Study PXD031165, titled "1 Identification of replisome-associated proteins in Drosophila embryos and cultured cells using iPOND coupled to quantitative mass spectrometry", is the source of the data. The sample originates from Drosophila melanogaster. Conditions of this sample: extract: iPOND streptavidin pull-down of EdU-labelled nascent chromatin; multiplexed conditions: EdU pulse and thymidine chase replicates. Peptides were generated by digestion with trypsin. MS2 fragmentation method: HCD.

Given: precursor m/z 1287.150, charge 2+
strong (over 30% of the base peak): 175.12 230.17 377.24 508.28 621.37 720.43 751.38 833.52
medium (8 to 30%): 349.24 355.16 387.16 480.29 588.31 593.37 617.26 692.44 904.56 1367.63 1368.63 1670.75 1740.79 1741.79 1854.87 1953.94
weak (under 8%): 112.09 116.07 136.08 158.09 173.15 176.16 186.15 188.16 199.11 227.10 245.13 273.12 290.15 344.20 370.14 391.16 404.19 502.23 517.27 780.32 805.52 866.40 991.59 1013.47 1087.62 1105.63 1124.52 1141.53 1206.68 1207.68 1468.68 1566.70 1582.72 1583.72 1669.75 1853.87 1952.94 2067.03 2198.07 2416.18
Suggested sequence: [+229.1629]-FMLVLASNTPEQFDYAINDR [secure]
PTMs: a TMT 6/10/11-plex tag on the N-terminus; Elemental formula: C113[13C]4H178N27[15N]O35S; Share of listed intensity explained: 91%; Cleavages seen: 18 of 19; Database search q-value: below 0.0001; Protein: ATPase family AAA domain-containing protein 3A homolog (bor, Q9VEX6); Neutral mass: 2572.285 Da
Peak annotations: 175.12 = y1 +R, 290.15 = y2 +D, 404.19 = y3 +N, 517.27 = y4 +I, 588.31 = y5 +A, 751.38 = y6 +Y, 866.40 = y7 +D, 1013.47 = y8 +F, 1141.53 = y9 +Q, 1367.63 = y11 +PE, 1468.68 = y12 +T, 1582.72 = y13 +N, 1669.75 = y14 +S, 1740.79 = y15 +A, 1853.87 = y16 +L, 1952.94 = y17 +V, 377.24 = b1 +[+229.1629]-F, 508.28 = b2 +M, 621.37 = b3 +L, 720.43 = b4 +V, 833.52 = b5 +L, 904.56 = b6 +A, 991.59 = b7 +S, 1105.63 = b8 +N, 1206.68 = b9 +T, 158.09 = y1-NH3, 273.12 = y2-NH3, 387.16 = y3-NH3, 1087.62 = b8-H2O, 349.24 = a1, 480.29 = a2, 593.37 = a3, 692.44 = a4, 805.52 = a5, 199.11 = internal TP, 227.10 = internal PE, 245.13 = internal ML, 344.20 = internal MLV, 355.16 = internal PEQ, 391.16 = internal QFD, 502.23 = internal PEQF, 617.26 = internal PEQFD, 780.32 = internal PEQFDY, 112.09 = R-NH3 immonium, 136.08 = Y immonium, 230.17 = whole tag, 1207.68 = b9 isotope, 1368.63 = y11 isotope, 1583.72 = y13 isotope, 1741.79 = y15 isotope